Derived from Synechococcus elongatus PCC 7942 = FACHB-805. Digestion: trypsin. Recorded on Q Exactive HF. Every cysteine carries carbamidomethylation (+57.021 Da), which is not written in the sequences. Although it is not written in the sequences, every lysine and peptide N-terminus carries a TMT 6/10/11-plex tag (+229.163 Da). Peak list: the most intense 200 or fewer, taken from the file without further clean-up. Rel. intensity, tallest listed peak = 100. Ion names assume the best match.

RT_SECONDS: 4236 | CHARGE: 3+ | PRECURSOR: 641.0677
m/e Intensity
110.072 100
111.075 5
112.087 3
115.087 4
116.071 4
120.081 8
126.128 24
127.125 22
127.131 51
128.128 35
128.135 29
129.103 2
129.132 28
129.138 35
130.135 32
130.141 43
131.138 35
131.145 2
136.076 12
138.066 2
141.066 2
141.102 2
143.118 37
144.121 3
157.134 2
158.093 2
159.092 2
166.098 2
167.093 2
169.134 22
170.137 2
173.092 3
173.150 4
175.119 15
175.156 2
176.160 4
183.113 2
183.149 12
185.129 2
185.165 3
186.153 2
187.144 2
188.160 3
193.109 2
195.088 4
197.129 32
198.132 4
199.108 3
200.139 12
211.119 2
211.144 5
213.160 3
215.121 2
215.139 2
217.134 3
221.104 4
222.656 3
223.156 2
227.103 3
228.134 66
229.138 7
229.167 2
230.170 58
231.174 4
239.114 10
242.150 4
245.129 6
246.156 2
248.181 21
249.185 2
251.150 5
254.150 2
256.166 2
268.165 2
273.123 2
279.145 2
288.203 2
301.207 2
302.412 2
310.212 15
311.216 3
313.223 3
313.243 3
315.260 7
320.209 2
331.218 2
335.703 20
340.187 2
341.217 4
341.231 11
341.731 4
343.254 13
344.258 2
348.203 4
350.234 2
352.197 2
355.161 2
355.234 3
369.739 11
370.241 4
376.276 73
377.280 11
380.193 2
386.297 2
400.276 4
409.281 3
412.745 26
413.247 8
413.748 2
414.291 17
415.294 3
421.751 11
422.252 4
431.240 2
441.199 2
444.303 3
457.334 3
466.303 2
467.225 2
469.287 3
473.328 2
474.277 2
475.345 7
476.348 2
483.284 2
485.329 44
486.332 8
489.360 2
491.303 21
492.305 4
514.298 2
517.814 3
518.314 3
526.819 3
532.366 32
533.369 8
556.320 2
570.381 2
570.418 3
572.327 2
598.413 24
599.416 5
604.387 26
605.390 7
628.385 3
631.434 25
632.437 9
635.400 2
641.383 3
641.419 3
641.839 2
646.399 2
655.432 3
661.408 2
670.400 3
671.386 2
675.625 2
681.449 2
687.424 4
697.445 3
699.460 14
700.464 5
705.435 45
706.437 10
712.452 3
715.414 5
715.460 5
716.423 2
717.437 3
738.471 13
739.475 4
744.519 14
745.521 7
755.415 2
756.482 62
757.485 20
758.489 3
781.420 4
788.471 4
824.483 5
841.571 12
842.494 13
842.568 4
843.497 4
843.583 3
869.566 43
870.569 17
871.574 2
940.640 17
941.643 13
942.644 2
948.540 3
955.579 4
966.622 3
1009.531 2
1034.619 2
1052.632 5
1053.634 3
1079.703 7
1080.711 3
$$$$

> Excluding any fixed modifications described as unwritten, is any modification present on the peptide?
Negative.

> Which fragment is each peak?
110.072 = imm. H, 111.075 = imm. H 13C, 126.128 = reporter, 127.125 = reporter, 127.131 = reporter, 128.128 = reporter, 128.135 = reporter, 129.132 = reporter, 129.138 = reporter, 130.135 = reporter, 130.141 = reporter, 131.138 = reporter, 131.145 = reporter, 157.134 = internal AI-CO, 183.149 = internal LP-CO, 185.129 = internal AI, 187.144 = internal IT-CO, 197.129 = internal IT-H2O, 198.132 = internal IT-H2O 13C, 211.119 = internal HT-CO, 211.144 = internal LP, 215.139 = internal IT, 221.104 = internal HT-H2O, 223.156 = internal LH-CO, 230.170 = intact tag, 231.174 = intact tag 13C, 239.114 = internal HT, 246.156 = y2^2, 251.150 = internal LH, 256.166 = internal AAI, 268.165 = internal GLP, 315.260 = a1, 343.254 = b1, 344.258 = b1 13C, 348.203 = internal PLH, 352.197 = internal LHT, 376.276 = y1, 377.280 = y1 13C, 386.297 = a2, 412.745 = y5-H2O^2, 413.247 = y5-H2O^2 13C, 413.748 = y5-H2O^2 13C2, 414.291 = b2, 415.294 = b2 13C, 421.751 = y5^2, 422.252 = y5^2 13C, 457.334 = a3, 467.225 = internal HTLD, 469.287 = y6-H2O^2, 474.277 = y2-NH3, 485.329 = b3, 486.332 = b3 13C, 491.303 = y2, 492.305 = y2 13C, 517.814 = y7-H2O^2, 518.314 = y7-H2O^2 13C, 526.819 = y7^2, 570.418 = a4, 598.413 = b4, 599.416 = b4 13C, 604.387 = y3, 605.390 = y3 13C, 681.449 = b5-H2O, 687.424 = y4-H2O, 699.460 = b5, 700.464 = b5 13C, 705.435 = y4, 706.437 = y4 13C, 738.471 = b6-H2O, 739.475 = b6-H2O 13C, 756.482 = b6, 757.485 = b6 13C, 758.489 = b6 13C2, 824.483 = y5-H2O, 841.571 = a7, 842.494 = y5, 842.568 = a7 13C, 843.497 = y5 13C, 869.566 = b7, 870.569 = b7 13C, 871.574 = b7 13C2, 955.579 = y6, 966.622 = b8, 1034.619 = y7-H2O, 1052.632 = y7, 1053.634 = y7 13C, 1079.703 = b9, 1080.711 = b9 13C

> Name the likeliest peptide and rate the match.
LAAITGLPLHTLDK, 0.99

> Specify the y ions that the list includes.
y1, y2, y3, y4, y5, y6 and y7.

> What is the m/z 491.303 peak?
The signal at m/z 491.303 is annotated y2: the last 2 residues (DK), charge 1+.

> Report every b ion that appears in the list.
b1, b2, b3, b4, b5, b6, b7, b8 and b9.

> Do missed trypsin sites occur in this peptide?
No missed cleavages.